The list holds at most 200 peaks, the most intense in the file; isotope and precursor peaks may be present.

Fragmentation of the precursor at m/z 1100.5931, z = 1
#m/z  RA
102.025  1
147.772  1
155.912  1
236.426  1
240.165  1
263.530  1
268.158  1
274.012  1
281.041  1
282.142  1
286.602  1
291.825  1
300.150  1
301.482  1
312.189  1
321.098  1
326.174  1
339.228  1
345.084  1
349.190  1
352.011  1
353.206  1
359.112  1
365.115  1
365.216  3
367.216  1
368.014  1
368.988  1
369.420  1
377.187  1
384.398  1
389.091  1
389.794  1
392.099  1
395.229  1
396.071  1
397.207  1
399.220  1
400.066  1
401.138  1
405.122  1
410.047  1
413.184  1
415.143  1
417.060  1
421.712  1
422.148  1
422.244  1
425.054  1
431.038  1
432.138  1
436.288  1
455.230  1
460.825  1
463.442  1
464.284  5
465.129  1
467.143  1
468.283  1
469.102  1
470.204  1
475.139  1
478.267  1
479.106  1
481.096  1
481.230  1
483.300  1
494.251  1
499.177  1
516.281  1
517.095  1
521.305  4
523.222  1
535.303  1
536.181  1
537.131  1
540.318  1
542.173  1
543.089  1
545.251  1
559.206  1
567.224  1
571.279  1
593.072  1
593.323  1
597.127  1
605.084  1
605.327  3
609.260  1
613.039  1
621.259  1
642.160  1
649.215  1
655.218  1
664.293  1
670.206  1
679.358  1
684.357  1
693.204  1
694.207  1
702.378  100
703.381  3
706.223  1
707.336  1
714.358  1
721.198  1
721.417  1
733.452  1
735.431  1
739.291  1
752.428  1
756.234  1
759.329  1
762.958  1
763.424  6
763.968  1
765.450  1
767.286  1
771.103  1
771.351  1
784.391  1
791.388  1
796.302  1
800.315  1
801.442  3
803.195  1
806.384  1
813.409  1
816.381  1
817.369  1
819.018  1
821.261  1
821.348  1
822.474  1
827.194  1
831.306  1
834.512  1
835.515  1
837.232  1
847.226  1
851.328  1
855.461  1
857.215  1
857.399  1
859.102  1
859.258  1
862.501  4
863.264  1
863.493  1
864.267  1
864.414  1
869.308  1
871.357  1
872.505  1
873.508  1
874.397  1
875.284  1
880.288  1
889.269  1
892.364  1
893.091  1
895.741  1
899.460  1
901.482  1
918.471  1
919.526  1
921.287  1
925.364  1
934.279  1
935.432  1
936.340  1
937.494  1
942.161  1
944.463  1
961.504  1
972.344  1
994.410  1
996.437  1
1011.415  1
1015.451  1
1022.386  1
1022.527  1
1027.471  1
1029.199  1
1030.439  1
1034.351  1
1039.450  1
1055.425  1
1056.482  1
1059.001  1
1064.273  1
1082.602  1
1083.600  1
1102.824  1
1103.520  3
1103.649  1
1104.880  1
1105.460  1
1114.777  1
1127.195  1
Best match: EVAVPPGLVGY, 99%
Mods: none; Molecular formula: C52H81N11O15; Calculated monoisotopic mass: 1099.5914 Da; Precursor error: -5.0 ppm; Cleavages seen: 7 of 10; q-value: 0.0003; Source protein: Ribonuclease H2 subunit C (RNASEH2C, Q8TDP1); Observed mass: 1099.586 Da
Fragment matches:
* 605.327 = y6+
* 702.378 = y7+
* 801.442 = y8+
* 300.150 = b3+
* 399.220 = b4+
* 593.323 = b6+
* 763.424 = b8+
* 862.501 = b9+
* 919.526 = b10+
* 478.267 = b5-H2O+
* 735.431 = a8+
* 834.512 = a9+
* 1082.602 = p-H2O+
* 365.216 = internal AVPP
* 464.284 = internal PPGLV
* 521.305 = internal PPGLVG
* 703.381 = y7+ isotope
* 835.515 = a9+ isotope
* 863.493 = b9+ isotope

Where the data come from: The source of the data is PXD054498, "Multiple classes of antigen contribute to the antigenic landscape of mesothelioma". The sample originates from Homo sapiens. The sample: material: pleural effusion cells; clinical group: epithelioid malignant pleural mesothelioma; extract: HLA class I peptides (W6/32 immunoprecipitation). The peptides were measured without protease digestion. The experiment used Bruker Daltonics timsTOF series as its mass spectrometer.